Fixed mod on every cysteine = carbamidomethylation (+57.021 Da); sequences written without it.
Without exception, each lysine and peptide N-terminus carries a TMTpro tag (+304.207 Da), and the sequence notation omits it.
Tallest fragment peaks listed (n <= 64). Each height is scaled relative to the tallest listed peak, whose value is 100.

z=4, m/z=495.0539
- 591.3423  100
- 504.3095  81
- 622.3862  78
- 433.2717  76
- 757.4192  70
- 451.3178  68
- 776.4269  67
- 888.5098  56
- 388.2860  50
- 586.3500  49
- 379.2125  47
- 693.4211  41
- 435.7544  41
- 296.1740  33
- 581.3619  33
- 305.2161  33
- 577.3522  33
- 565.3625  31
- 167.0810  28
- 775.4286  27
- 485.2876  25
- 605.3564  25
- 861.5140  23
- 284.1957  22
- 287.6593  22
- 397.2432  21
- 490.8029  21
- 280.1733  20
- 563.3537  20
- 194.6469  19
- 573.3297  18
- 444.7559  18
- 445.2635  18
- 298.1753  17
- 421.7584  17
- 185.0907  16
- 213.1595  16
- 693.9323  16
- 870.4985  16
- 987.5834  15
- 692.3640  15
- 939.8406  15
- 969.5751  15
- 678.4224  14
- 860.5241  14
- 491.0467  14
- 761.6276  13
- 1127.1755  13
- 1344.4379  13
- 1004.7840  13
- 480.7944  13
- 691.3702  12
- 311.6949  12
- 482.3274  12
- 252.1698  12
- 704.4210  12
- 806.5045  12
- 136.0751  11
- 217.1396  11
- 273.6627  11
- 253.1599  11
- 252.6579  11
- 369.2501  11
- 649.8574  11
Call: QASPSIVIALAGNK [0.99]
Calculated mass: 1976.1916 Da | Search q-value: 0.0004 | Taxon: Homo sapiens | Measured neutral mass: 1976.186 Da | Order not fixed by the main ion series: P4-S5, I8-A9
Fragment annotation: 167.0810 int SP-H2O, 185.0907 int SP, 213.1595 int IV, 284.1957 int VIA, 298.1753 int PSI, 305.2161 intact tag, 311.6949 y3²⁺, 369.2501 int IALA, 397.2432 int PSIV, 433.2717 b1, 451.3178 y1, 490.8029 parent-NH3⁴⁺, 504.3095 b2, 563.3537 a3, 565.3625 y2, 573.3297 b3-H2O, 581.3619 int PSIVIA, 591.3423 b3, 605.3564 y3-NH3, 622.3862 y3, 693.4211 y4, 693.9323 y11²⁺, 757.4192 b5-H2O, 775.4286 b5, 806.5045 y5, 860.5241 y6-NH3, 870.4985 b6-H2O, 888.5098 b6, 969.5751 b7-H2O, 987.5834 b7

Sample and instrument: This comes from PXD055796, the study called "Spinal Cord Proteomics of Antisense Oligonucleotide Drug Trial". Sampled organism(s): Homo sapiens. Conditions of this sample: run type: fraction series; material: spinal cord tissue; extract: high-pH reversed-phase peptide fraction; fraction: 28. The digesting enzyme was trypsin. Spectra were recorded on Orbitrap Astral using HCD fragmentation.